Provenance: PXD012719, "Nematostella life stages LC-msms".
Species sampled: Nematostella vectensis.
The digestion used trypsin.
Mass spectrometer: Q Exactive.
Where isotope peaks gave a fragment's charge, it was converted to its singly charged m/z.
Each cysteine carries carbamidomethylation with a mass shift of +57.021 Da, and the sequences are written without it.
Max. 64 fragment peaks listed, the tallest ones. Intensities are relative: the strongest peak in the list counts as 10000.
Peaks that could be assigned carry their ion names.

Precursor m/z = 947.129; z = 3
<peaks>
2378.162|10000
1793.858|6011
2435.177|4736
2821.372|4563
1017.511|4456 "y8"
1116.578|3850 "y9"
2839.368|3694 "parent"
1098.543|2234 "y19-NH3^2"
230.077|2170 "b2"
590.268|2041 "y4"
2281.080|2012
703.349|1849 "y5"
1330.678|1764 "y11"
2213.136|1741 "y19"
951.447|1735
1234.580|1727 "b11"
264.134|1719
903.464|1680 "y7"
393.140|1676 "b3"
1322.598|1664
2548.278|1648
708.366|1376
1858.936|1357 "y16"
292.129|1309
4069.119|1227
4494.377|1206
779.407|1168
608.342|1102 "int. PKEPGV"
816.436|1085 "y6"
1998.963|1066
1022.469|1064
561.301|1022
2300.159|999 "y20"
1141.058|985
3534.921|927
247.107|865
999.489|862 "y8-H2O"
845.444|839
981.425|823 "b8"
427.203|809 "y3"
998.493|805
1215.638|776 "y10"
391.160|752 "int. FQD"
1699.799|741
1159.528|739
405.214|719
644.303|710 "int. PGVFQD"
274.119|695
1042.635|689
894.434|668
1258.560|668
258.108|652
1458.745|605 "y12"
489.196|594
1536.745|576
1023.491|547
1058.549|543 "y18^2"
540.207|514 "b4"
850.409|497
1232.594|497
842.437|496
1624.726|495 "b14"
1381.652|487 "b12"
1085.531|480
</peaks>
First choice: DNYFSPKEPGVFQDVVNSLLYHDR
Assignment confidence: secure, 99%
Other candidates: n/a
Theoretical neutral mass: 2838.3613 Da
Intensity explained: 42%
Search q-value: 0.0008
Protein match: Alpha-1,4 glucan phosphorylase (NEMVEDRAFT_v1g246875, A7SR65)
Organism: Nematostella vectensis
Order not shown by the fragments: D1-N2, K7-E8, P9-V11, H22-R24